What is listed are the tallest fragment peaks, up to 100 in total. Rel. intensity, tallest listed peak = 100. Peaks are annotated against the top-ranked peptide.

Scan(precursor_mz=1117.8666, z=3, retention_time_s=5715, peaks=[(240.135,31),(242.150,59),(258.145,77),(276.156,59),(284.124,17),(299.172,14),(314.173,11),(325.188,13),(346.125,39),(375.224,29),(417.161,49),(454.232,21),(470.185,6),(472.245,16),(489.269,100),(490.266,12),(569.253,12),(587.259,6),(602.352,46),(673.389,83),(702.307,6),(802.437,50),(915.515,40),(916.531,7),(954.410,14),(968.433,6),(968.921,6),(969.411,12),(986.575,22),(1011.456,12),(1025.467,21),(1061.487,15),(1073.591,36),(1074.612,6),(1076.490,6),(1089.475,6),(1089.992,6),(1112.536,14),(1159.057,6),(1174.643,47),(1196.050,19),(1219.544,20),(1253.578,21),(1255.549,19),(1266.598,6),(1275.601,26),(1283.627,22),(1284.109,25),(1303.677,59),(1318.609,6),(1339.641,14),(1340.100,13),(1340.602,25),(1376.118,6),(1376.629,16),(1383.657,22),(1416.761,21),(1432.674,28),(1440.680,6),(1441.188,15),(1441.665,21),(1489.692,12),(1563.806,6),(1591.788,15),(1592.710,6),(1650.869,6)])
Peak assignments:
242.150 → b3
258.145 → y2-H2O
276.156 → y2
299.172 → internal ALN
314.173 → internal ALE
325.188 → b4-H2O
346.125 → internal TED
375.224 → y3
417.161 → internal ATED
454.232 → b5-H2O
472.245 → b5
489.269 → y4
569.253 → b6-H2O
587.259 → b6
602.352 → y5
673.389 → y6
802.437 → y7
915.515 → y8
968.433 → b18++
1073.591 → y10
1089.475 → b20++
1174.643 → y11
1266.598 → b24-H2O++
1275.601 → b24++
1283.627 → y23++
1303.677 → y12
1340.100 → b25++
1340.602 → b25++ 13C
1416.761 → y13
1440.680 → y26++
1441.188 → y26++ 13C
1563.806 → y14
1650.869 → y15
Suggested sequence: AVATEDAQSYAEKEGLSFIETSALEALNVEK + a potassium ion in place of a proton (+37.956 Da) (site open)
Match probability: 0.90
Observed mass: 3350.578 Da

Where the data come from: Organism(s): Arabidopsis thaliana. Peptides were generated by digestion with trypsin. Instrument of acquisition: Q Exactive.